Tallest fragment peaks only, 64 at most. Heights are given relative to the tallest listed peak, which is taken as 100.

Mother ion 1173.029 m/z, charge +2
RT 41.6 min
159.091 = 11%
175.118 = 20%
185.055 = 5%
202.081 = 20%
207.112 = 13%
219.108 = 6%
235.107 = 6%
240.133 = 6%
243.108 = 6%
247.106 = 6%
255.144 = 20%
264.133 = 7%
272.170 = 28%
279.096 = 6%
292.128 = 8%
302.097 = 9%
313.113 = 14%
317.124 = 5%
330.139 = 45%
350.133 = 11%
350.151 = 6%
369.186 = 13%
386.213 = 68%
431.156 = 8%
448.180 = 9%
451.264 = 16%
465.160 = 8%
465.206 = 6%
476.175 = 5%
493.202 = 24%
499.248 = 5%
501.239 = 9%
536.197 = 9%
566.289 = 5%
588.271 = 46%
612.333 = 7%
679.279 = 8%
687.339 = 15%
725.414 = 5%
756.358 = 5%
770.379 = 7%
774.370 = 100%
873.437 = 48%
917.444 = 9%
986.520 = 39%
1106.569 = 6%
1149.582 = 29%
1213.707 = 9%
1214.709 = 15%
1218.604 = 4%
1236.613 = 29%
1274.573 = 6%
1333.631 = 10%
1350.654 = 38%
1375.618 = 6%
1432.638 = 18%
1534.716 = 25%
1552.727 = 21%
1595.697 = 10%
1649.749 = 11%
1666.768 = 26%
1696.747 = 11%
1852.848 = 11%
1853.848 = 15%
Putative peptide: SNQYWNW[Oxidation]NSYLVSVSDNPR (prob. 90%)
Modifications: oxidation on W7
Formula: C104H145N29O34
Calculated monoisotopic mass: 2344.0509 Da
Bond coverage: 17 of 18
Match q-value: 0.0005
Observed mass: 2344.043 Da
Order not shown by the fragments: S1-N2
Matched peaks: {"y7": 774.370, "y3": 386.213, "y8": 873.437, "y5": 588.271, "b3": 330.139, "y9": 986.520, "y12": 1350.654, "y11": 1236.613, "y10": 1149.582, "y2": 272.170, "y14": 1666.768, "y13-H2O": 1534.716, "b4": 493.202, "y13": 1552.727, "y1": 175.118, "b2": 202.081, "y2-NH3": 255.144, "y6": 687.339, "y15 iso1": 1853.848, "b3-NH3": 313.113, "y3-NH3": 369.186, "immonium W": 159.091, "y14-NH3": 1649.749, "y15": 1852.848, "y12-NH3": 1333.631, "y4": 501.239, "internal-QY": 292.128, "b5": 679.279, "internal-QY-CO": 264.133, "internal-NQ": 243.108, "a4": 465.206, "internal-YW": 350.151, "internal-NW[Oxidation]": 317.124, "y7-H2O": 756.358, "b2-NH3": 185.055, "b4-NH3": 476.175, "y10-H2O²⁺": 566.289, "y11-H2O": 1218.604}

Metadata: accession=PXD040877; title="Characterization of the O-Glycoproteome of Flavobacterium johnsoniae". In terms of species, the sample is from Flavobacterium johnsoniae UW101. The sample: strain: UW101; material: soluble fraction; extract: SDS-PAGE gel bands, trypsin digest. Peptides were generated by digestion with trypsin. The instrument in this experiment was Orbitrap Fusion Lumos.